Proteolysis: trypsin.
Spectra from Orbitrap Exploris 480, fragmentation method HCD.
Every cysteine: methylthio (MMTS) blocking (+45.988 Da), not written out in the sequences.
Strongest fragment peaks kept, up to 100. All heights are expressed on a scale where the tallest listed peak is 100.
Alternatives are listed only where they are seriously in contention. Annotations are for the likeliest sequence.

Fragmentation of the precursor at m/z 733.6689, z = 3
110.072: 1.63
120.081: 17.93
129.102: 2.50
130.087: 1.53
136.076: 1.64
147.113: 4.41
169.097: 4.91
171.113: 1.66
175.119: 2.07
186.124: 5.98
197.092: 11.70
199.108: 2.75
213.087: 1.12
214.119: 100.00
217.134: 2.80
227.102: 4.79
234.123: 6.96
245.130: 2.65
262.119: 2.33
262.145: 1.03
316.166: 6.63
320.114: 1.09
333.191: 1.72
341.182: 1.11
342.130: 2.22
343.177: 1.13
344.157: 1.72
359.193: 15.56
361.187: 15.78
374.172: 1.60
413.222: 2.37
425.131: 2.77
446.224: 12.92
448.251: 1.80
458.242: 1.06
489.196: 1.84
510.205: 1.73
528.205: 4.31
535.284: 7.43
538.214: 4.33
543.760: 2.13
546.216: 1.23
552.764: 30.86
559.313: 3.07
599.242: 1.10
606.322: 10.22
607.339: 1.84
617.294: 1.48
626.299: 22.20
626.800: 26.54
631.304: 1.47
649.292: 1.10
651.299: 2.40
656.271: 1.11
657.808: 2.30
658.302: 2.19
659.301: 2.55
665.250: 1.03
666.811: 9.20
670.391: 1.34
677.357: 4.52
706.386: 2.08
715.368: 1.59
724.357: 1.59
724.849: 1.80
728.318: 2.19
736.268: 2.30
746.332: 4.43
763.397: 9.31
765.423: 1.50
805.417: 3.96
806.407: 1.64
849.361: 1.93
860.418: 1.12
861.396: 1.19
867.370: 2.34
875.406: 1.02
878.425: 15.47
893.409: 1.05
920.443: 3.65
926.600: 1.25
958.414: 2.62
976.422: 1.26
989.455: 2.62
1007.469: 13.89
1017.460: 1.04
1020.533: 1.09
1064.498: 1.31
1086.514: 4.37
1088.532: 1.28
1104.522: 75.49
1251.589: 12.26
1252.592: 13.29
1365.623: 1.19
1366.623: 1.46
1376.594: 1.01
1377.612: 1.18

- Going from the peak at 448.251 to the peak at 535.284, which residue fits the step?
  Delta = 87.033; match: serine (S) (residue mass 87.032).

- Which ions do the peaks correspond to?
  120.081 is immonium F; 1007.469 is y(11); 606.322 is y(6); 666.811 is y(15)^2; 535.284 is y(5); 677.357 is y(7); 538.214 is b(5); 805.417 is y(9); 920.443 is y(10); 651.299 is b(6); 867.370 is b(8); 657.808 is y(15)-H2O^2; 658.302 is y(15)-NH3^2; 175.119 is y(1); 849.361 is b(8)-H2O; 448.251 is y(4); 171.113 is b(2); 1064.498 is y(12)

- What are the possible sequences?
  #1 IGCFALSEPGNGSDAGAASTTAR (0.99)

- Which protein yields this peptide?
  Short-chain specific acyl-CoA dehydrogenase, mitochondrial (Acads, P15651), residues 149 to 171.